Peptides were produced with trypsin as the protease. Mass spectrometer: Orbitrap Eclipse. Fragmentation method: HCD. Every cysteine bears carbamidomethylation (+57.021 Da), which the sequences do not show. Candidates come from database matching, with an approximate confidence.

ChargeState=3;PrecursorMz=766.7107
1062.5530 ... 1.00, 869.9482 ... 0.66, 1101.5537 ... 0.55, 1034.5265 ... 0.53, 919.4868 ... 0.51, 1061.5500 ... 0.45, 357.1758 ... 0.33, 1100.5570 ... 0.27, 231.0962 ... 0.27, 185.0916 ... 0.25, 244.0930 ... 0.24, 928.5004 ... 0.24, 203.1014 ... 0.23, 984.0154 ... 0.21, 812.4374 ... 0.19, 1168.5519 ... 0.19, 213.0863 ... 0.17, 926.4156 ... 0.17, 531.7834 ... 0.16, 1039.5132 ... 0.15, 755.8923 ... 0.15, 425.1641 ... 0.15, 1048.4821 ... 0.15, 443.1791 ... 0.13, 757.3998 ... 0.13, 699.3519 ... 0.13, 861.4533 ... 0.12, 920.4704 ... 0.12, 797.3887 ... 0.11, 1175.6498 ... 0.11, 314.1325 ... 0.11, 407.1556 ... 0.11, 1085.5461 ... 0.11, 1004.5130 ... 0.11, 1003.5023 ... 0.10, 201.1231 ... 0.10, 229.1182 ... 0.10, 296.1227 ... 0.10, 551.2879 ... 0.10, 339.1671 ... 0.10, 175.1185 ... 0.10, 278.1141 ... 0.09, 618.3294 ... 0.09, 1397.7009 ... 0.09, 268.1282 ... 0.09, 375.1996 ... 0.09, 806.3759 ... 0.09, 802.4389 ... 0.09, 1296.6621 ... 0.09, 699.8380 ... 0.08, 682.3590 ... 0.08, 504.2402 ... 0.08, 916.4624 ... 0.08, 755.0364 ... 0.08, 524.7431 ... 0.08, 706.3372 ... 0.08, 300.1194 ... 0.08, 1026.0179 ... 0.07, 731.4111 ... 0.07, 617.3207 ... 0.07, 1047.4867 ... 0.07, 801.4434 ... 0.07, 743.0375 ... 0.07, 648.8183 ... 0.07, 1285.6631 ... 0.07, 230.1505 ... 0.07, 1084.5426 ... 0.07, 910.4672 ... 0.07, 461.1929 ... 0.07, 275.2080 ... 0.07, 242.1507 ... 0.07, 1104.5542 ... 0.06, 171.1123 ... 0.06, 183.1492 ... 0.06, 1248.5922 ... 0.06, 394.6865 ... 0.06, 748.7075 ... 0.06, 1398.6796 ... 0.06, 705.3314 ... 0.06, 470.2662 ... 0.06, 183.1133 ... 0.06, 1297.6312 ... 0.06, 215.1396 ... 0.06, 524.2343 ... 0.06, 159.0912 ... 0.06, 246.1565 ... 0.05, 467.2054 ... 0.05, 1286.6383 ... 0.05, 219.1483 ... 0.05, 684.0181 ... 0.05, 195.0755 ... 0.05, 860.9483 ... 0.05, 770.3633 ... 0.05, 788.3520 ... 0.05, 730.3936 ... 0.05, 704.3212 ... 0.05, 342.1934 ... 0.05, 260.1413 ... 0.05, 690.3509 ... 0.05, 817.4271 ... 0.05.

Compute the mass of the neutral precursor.
The m/z less the proton mass (1.00728), all multiplied by 3, is 2297.110 Da.

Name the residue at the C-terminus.
Lysine (K)

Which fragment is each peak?
y14(2+) = 869.9482; y17(2+) = 1034.5265; y15(2+) = 919.4868; b2 = 231.0962; a2 = 203.1014; y16(2+) = 984.0154; y13(2+) = 812.4374; y9 = 1168.5519; b2-H2O = 213.0863; y7 = 926.4156; y8 = 1039.5132; y12(2+) = 755.8923; b4-H2O = 443.1791; y11(2+) = 699.3519; y6 = 797.3887; b3-H2O = 314.1325; y11 = 1397.7009; y10 = 1296.6621; y5 = 682.3590; y17-NH3(2+) = 1026.0179; y10(2+) = 648.8183; y15-H2O(2+) = 910.4672; b4 = 461.1929; y2 = 275.2080; y14-H2O(2+) = 860.9483; b7-H2O = 770.3633; b7 = 788.3520; y11-H2O(2+) = 690.3509

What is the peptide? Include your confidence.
{"ETTEVDLLTKELEDFEMKK": 0.90}
Further peaks fit a co-eluting peptide: LPDGSSFTNQFPSDALLEEAR (3+), giving y1 = 175.1185; y2 = 246.1565; y3 = 375.1996; y4 = 504.2402; y5 = 617.3207; b7 = 704.3212; y7 = 801.4434; y9 = 1003.5023; y10 = 1100.5570